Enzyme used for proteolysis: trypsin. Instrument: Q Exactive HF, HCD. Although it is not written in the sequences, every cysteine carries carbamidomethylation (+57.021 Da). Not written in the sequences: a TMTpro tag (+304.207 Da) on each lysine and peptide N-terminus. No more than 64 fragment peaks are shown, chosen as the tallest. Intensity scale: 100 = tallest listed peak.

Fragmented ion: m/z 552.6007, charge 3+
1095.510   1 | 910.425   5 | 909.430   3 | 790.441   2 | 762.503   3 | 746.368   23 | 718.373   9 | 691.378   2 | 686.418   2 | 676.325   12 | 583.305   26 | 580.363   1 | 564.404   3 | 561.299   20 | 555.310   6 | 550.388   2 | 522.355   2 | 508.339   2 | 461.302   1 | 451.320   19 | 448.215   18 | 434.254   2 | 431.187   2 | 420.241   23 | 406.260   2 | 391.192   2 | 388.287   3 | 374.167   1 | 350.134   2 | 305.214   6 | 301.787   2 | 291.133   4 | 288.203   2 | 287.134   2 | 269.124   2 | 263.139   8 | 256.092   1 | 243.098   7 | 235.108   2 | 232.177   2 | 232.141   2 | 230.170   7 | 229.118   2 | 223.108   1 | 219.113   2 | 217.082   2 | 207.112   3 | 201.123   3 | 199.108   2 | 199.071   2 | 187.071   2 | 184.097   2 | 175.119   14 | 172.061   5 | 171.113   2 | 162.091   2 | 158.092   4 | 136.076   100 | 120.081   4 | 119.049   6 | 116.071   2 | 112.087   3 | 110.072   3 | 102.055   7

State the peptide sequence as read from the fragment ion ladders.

In neutral form, the 3+ precursor at m/z 552.6007 has a mass of 1654.780 Da.

The y series goes from the C-terminus, and its starting value is water plus a proton (19.018):
y1 175.119: +156.101 = R
y3 391.192: +216.073 = a mass that would fit D + T, or E + S
y4 448.215: +57.023 = G
y5 561.299: +113.084 = L/I
y6 676.325: +115.026 = D
y8 910.425: +234.100 = a mass that would fit A + Y, or F + S, or H + P
Difference between MH+ and the last y ion: 745.36 = a gap, not read here

b ions in order from the N-terminus, measured from a proton (1.007):
b1 420.241: +419.234 = D with the terminal +304.21
b2 583.305: +163.064 = Y
b3 746.368: +163.063 = Y
b4 909.430: +163.062 = Y

From b 909.430, y 676.325 and the neutral mass: 71.04 = A

So far the sequence reads DYYYADLG<gap 216.073>R, with masses in place of the unread parts. Read L as L or I.

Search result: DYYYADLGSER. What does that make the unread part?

The gap of 216.073 is SE, calculated 216.075.
The whole peptide comes to 1654.780 Da, against 1654.780 measured.

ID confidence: 0.99
What each peak is:
imm(E) 102.055
imm(R-NH3) 112.087
imm(Y) 136.076
y1-NH3 158.092
internal LG 171.113
y1 175.119
internal AD 187.071
internal SE-H2O 199.071
internal DL-CO 201.123
internal YA-CO 207.112
internal SE 217.082
internal DL 229.118
internal YA 235.108
y2-NH3 287.134
tag ion 305.214
internal YAD 350.134
y3-NH3 374.167
y3 391.192
b1 420.241
y4-NH3 431.187
y4 448.215
a2 555.310
y5 561.299
b2 583.305
y6 676.325
a3 718.373
b3 746.368
b4 909.430
y8 910.425